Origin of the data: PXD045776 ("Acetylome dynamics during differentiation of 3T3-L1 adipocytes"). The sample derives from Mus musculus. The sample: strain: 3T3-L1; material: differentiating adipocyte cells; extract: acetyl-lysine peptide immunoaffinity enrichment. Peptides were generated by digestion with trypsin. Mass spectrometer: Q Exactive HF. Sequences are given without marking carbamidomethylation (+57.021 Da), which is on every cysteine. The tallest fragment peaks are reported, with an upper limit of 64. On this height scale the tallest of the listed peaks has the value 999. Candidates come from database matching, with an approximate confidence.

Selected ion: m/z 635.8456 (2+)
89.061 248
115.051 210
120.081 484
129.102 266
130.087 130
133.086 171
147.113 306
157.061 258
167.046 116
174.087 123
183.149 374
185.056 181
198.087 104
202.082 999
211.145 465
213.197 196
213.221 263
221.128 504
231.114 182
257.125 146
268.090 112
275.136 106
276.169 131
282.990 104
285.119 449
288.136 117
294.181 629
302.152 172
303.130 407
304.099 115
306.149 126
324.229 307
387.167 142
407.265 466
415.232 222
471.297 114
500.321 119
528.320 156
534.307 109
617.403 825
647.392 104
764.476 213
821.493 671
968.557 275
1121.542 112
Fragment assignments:
147.113 → y1
294.181 → y2
407.265 → y3
617.403 → y5
764.476 → y6
821.493 → y7
968.557 → y8
202.082 → b2
303.130 → b3
129.102 → y1-H2O
130.087 → y1-NH3
276.169 → y2-H2O
185.056 → b2-NH3
285.119 → b3-H2O
174.087 → a2
275.136 → a3
183.149 → int. PI-CO
211.145 → int. PI
302.152 → int. GFP
324.229 → int. PII
415.232 → int. GFPI
471.297 → int. FPII
120.081 → imm F
Best hit: SNTFGFPIIFK - very high, 99%
Chemical formula: C63H91N13O15; Monoisotopic mass: 1269.6758 Da; Mass error: +0.7 ppm; Bond coverage: 8 of 10; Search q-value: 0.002; Measured neutral mass: 1269.677 Da; Cleavage: one end was not made by the enzyme; Order taken from the database: S1-N2, P7-I8